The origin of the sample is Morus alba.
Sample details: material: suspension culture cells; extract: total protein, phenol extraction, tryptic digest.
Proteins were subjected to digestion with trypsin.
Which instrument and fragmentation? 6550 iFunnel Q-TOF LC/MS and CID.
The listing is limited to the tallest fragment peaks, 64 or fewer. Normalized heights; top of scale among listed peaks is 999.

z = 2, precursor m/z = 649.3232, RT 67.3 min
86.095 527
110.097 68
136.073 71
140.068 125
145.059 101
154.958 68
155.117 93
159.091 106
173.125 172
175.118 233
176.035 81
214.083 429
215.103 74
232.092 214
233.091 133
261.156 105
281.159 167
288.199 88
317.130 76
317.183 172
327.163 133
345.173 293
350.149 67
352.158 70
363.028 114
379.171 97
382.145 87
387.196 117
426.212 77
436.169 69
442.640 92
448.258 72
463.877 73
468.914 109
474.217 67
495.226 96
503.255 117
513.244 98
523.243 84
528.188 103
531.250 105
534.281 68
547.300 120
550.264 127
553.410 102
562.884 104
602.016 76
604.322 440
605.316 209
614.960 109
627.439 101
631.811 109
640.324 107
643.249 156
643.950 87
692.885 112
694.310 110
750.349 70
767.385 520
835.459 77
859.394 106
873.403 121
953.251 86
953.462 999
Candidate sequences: {"GSSIWYGC[+57.0215]VLR": "secure"}
Modified residues: carbamidomethylation on C8 | Chemical formula: C58H88N16O16S | Monoisotopic mass: 1296.6285 Da | Precursor mass error: +2.6 ppm | Share of listed intensity explained: 56% | Cleavages seen: 8 of 10
Identified fragments: 175.118 -> y1 | 288.199 -> y2 | 547.300 -> y4 | 604.322 -> y5 | 767.385 -> y6 | 953.462 -> y7 | 145.059 -> b2 | 232.092 -> b3 | 345.173 -> b4 | 531.250 -> b5 | 694.310 -> b6 | 750.349 -> y6-NH3 | 214.083 -> b3-H2O | 327.163 -> b4-H2O | 513.244 -> b5-H2O | 317.183 -> a4 | 503.255 -> a5 | 640.324 -> precursor-H2O++ | 350.149 -> internal WY | 550.264 -> internal SIWY | 86.095 -> imm L/I | 136.073 -> imm Y | 159.091 -> imm W